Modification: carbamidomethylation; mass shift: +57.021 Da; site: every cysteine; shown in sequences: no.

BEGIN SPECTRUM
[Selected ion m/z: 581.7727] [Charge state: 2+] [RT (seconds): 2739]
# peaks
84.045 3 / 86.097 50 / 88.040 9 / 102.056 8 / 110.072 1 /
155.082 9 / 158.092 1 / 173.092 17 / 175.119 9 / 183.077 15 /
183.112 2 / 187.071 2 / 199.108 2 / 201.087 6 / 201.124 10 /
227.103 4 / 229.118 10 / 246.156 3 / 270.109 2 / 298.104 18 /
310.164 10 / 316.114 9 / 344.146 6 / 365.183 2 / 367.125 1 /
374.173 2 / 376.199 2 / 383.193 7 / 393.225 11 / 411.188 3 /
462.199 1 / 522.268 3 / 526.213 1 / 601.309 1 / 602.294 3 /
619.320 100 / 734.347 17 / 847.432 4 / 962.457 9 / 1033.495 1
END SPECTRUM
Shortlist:
1. EADLDPEFAR [very high]
PTMs: none
Precursor mass error: +0.5 ppm
Intensity explained: 93%
Backbone bonds with an ion: 9 of 9
From protein: chorismate mutase (Pden_3880, A1B8V2)
Observed mass: 1161.531 Da
Fragment assignments:
imm(E-H2O) 84.05
imm(L/I) 86.10
imm(D) 88.04
a1 102.06
y1-NH3 158.09
a2 173.09
y1 175.12
b2-H2O 183.08
internal-AD 187.07
internal-PE-CO 199.11
b2 201.09
internal-DL-CO 201.12
internal-PE 227.10
internal-DL 229.12
y2 246.16
b3-H2O 298.10
y5^2 310.16
b3 316.11
internal-DLD 344.15
internal-PEF 374.17
y3-NH3 376.20
y3 393.23
b4-H2O 411.19
y4 522.27
b5-H2O 526.21
y5-H2O 601.31
y5-NH3 602.29
y5 619.32
y6 734.35
y7 847.43
y8 962.46
y9 1033.50

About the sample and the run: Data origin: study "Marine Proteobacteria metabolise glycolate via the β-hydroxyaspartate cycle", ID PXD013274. Derived from Paracoccus denitrificans PD1222. The protease here was trypsin. Which instrument? Q Exactive.